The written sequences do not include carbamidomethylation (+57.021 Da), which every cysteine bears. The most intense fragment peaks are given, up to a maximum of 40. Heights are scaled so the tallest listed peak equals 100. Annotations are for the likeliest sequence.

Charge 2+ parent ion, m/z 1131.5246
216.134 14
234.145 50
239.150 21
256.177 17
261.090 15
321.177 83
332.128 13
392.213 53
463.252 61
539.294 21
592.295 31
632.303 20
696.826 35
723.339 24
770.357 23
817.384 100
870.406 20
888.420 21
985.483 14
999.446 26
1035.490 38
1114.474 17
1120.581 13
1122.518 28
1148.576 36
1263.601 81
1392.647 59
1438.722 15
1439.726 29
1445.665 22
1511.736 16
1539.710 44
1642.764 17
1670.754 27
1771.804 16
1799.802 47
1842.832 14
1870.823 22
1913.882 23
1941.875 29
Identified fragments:
m/z 234.145: y2+
m/z 321.177: y3+
m/z 392.213: y4+
m/z 463.252: y5+
m/z 592.295: y6+
m/z 723.339: y7+
m/z 870.406: y8+
m/z 999.446: y9+
m/z 1114.474: y10+
m/z 1445.665: y13+
m/z 256.177: b2+
m/z 539.294: b5+
m/z 817.384: b7+
m/z 888.420: b8+
m/z 1035.490: b9+
m/z 1148.576: b10+
m/z 1263.601: b11+
m/z 632.303: b11++
m/z 1392.647: b12+
m/z 696.826: b12++
m/z 1539.710: b13+
m/z 770.357: b13++
m/z 1670.754: b14+
m/z 1799.802: b15+
m/z 1870.823: b16+
m/z 1941.875: b17+
m/z 216.134: y2-H2O+
m/z 239.150: b2-NH3+
m/z 1120.581: a10+
m/z 1642.764: a14+
m/z 1771.804: a15+
m/z 1842.832: a16+
m/z 1913.882: a17+
m/z 1122.518: precursor-H2O++
m/z 261.090: internal ME
m/z 332.128: internal MEA
Proposed peptide: VRGPEYDAFLDEFMEAASSK
Chance of being right: 99%
Mods: none | Elemental formula: C100H148N24O34S | Theoretical neutral mass: 2261.0310 Da | Precursor mass error: +1.6 ppm | Matched intensity: 94% | Cleavages seen: 14 of 19 | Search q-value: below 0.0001 | Measured neutral mass: 2261.035 Da | Order taken from the database: V1-R2, G3-E5, Y6-D7, S19-K20

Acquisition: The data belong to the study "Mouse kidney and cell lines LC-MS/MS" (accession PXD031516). The analysed material came from Mus musculus. Sample details: genotype: wild type. Protein cleavage by trypsin. Fragmentation by HCD.